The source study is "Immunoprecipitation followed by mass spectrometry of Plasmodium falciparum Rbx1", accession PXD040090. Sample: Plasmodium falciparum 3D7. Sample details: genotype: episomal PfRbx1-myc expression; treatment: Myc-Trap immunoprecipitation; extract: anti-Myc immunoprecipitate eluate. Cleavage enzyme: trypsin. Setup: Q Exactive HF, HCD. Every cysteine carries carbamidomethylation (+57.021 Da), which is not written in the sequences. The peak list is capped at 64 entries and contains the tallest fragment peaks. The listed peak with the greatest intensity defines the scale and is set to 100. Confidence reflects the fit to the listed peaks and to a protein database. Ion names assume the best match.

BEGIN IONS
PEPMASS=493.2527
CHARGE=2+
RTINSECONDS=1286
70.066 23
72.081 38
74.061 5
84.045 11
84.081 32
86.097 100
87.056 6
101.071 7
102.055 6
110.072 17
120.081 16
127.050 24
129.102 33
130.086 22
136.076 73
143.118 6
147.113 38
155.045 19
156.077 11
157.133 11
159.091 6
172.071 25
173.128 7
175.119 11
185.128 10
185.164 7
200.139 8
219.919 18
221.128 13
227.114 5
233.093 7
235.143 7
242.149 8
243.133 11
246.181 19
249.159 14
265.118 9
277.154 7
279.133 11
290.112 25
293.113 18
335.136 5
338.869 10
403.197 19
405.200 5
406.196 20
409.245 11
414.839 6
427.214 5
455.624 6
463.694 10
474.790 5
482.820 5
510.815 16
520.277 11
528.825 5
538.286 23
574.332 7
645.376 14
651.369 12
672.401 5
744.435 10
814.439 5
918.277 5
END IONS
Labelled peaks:
147.113: y1
246.181: y2
409.245: y3
538.286: y4
651.369: y5
814.439: y6
172.071: b2
335.136: b3
129.102: y1-H2O
130.086: y1-NH3
520.277: y4-H2O
155.045: b2-NH3
243.133: internal IE
249.159: internal YI-CO
265.118: internal EY-CO
277.154: internal YI
293.113: internal EY
406.196: internal YIE
72.081: V immonium
84.045: E-H2O immonium
84.081: K-NH3 immonium
86.097: L/I immonium
87.056: N immonium
102.055: E immonium
136.076: Y immonium
Peptide candidates:
* GNYIEYVK - very high
Molecular formula: C46H68N10O14
Precursor mass error: -0.8 ppm
Matched intensity: 59%
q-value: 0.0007
Measured neutral mass: 984.491 Da
Order not shown by the fragments: G1-N2